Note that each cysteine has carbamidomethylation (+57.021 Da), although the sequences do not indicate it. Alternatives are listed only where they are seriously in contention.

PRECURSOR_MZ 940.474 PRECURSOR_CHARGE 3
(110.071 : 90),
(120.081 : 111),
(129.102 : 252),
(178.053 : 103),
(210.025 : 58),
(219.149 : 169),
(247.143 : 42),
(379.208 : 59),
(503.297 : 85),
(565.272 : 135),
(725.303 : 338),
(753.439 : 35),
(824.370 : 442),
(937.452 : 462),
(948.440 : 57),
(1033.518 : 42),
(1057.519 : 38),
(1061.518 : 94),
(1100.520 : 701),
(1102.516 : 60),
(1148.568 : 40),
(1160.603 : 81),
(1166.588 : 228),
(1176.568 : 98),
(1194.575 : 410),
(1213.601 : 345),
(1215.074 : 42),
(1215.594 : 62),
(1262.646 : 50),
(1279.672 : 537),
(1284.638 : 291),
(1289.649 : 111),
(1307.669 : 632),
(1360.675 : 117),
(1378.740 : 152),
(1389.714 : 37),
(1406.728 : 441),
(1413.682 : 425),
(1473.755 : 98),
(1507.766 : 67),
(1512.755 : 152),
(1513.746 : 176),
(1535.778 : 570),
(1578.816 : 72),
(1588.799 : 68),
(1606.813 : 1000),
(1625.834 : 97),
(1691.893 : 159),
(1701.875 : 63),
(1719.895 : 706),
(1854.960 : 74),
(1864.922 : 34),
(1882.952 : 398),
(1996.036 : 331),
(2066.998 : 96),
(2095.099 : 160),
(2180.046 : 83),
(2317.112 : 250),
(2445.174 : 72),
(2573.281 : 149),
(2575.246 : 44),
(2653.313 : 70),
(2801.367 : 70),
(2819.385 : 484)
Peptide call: FVKQHLCGSHLVEALYLVCGERGF
ID confidence: very strong
Not ruled out: none
Chemical formula: C127H195N35O34S2
Residues whose order the peaks leave open: F1-V2, C7-S9, G20-E21, R22-F24
Peak annotations: b14 1606.813, b15 1719.895, y9 1100.520, b11 1307.669, b13 1535.778, a11 1279.672, y8 937.452, y7 824.370, b12 1406.728, y12 1413.682, b10 1194.575, b16 1882.952, y10 1213.601, y6 725.303, b17 1996.036, y11 1284.638, y20 2317.112, a10 1166.588, y13 13C 1513.746, a2 219.149, b18 2095.099, a15 1691.893, a12 1378.740, y13 1512.755, y22 2573.281, y5 565.272, imm F 120.081, b11-H2O 1289.649, b10-H2O 1176.568, y14 1625.834, imm H 110.071, b4 503.297, y19 2180.046, a16 1854.960, a14 1578.816, y21 2445.174, b14-H2O 1588.799, b15-H2O 1701.875, y3 379.208, b2 247.143, b9 1057.519, b12-NH3 1389.714, b6 753.439

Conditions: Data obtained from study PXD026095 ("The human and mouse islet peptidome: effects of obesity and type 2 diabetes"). The study covers Homo sapiens and Mus musculus. Sample preparation did not include digestion with a protease. Data were collected on Q Exactive.